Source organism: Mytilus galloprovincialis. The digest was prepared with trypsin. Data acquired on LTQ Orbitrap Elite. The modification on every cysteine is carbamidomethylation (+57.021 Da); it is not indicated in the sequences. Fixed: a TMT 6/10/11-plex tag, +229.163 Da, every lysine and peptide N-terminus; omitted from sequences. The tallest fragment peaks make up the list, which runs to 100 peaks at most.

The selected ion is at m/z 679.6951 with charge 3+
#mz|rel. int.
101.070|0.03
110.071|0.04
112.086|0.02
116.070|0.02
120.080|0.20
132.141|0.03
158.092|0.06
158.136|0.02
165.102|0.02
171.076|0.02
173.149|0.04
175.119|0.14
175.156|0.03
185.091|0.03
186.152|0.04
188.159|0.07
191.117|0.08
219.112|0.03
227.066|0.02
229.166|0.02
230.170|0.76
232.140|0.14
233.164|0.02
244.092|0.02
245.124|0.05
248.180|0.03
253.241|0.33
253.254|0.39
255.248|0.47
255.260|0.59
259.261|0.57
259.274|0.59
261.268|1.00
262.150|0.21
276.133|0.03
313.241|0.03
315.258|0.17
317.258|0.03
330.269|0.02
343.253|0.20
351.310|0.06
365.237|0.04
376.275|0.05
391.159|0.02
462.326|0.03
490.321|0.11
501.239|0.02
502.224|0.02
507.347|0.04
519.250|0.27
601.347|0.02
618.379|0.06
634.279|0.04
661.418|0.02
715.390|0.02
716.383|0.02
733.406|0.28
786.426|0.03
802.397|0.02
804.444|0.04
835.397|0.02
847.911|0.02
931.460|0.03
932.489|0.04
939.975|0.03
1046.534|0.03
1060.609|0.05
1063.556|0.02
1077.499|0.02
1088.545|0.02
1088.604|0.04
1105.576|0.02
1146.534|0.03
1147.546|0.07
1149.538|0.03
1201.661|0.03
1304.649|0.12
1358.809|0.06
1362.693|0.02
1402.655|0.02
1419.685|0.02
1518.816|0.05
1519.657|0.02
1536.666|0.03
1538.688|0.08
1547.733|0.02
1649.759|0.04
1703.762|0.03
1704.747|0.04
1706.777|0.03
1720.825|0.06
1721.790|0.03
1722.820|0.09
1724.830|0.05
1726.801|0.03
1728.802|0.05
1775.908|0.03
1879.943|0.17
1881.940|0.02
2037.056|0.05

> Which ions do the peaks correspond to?
175.119: y1 +R, 262.150: y2 +S, 519.250: y4 +QE, 634.279: y5 +D, 1105.576: y7 +NK, 1419.685: y10 +DAQ, 1547.733: y11 +Q, 847.911: y12^2 +F, 343.253: b1 +L, 490.321: b2 +F, 618.379: b3 +Q, 733.406: b4 +D, 804.444: b5 +A, 932.489: b6 +Q, 1046.534: b7 +N, 1518.816: b9 +KD, 1775.908: b11 +QE, 158.092: y1-17, 245.124: y2-17, 501.239: y4-18, 502.224: y4-17, 1088.545: y7-17, 1402.655: y10-17, 601.347: b3-17, 715.390: b4-18, 716.383: b4-17, 786.426: b5-18, 315.258: a1, 462.326: a2, 2037.056: precursor, 391.159: int. FQD, 101.070: immonium Q, 112.086: immonium R-17, 120.080: immonium F, 230.170: tag ion

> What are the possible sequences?
LFQDAQNKDQESR (99%)

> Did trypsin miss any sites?
Count: 1. Location: after K8.

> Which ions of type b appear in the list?
b1, b2, b3, b4, b5, b6, b7, b9 and b11.